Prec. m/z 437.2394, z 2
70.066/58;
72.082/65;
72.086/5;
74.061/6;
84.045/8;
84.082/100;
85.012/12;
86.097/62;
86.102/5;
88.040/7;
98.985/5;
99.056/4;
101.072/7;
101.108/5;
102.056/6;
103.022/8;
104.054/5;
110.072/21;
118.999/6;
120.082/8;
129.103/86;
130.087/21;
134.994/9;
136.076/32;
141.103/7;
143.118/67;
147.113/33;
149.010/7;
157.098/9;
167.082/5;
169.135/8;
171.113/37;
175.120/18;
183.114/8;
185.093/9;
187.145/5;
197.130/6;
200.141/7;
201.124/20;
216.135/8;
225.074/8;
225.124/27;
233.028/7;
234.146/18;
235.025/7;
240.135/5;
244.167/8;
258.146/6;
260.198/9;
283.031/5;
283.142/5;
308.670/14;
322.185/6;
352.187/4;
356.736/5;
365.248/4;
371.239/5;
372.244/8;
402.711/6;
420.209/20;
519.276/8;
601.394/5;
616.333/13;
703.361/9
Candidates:
1. AVSPVGESK [99%]
Modifications: none; Chemical formula: C37H64N10O14; Theoretical neutral mass: 872.4603 Da; Explained intensity: 58%; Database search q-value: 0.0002; Protein match: Putative molybdopterin oxidoreductase, molybdopterin-containing subunit (KsCSTR_45640, Q1PWG5); Protein's organism: Kuenenia stuttgartiensis; Precursor neutral mass: 872.464 Da; Residues the ladder does not order: A1-V2, G6-E7
Fragment matches:
84.082  K-NH3 immonium
129.103  y1-H2O
143.118  a2
72.082  V immonium
70.066  P immonium
171.113  b2
147.113  y1
130.087  y1-NH3
420.209  y4
234.146  y2
308.670  y6++
616.333  y6
703.361  y7
519.276  y5
216.135  y2-H2O
84.045  E-H2O immonium
258.146  b3
102.056  E immonium
240.135  b3-H2O
101.108  K immonium
352.187  y7++

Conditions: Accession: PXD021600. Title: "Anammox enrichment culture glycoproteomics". The study covers Candidatus Kuenenia stuttgartensis and Candidatus Brocadia sapporoensis. The sample: material: enrichment culture biomass. Enzymatic digestion was performed using trypsin. The instrument was Q Exactive, and the fragmentation method was HCD.